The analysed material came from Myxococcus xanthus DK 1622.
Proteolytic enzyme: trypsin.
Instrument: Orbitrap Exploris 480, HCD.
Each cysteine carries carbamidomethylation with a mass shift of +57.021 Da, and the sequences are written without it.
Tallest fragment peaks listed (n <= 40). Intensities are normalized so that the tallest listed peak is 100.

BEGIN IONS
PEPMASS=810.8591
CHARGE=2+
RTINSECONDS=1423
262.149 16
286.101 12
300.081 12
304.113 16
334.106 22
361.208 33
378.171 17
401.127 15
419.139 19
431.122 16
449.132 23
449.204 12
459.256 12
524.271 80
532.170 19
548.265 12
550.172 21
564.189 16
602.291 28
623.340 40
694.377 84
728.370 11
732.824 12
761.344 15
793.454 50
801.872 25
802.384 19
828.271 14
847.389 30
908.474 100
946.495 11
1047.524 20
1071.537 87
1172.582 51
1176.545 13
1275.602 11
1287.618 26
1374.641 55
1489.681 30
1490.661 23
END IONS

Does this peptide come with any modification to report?
Nope.

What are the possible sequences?
MDSDTYDVAVYDVK
Confidence: 99%

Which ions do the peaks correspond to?
mz,ion
361.208,y3
524.271,y4
623.340,y5
694.377,y6
908.474,y8
1071.537,y9
1172.582,y10
1287.618,y11
1374.641,y12
1489.681,y13
334.106,b3
449.132,b4
828.271,b7
431.122,b4-H2O
532.170,b5-H2O
286.101,SDT-H2O internal
304.113,SDT internal
419.139,DSDT internal
449.204,YDVA internal

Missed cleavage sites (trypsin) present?
No site was missed.

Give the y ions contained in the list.
y3, y4, y5, y6, y8, y9, y10, y11, y12 and y13.

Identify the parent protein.
Adventurous gliding motility protein AglU (aglU, Q1D806), residues 490 to 503.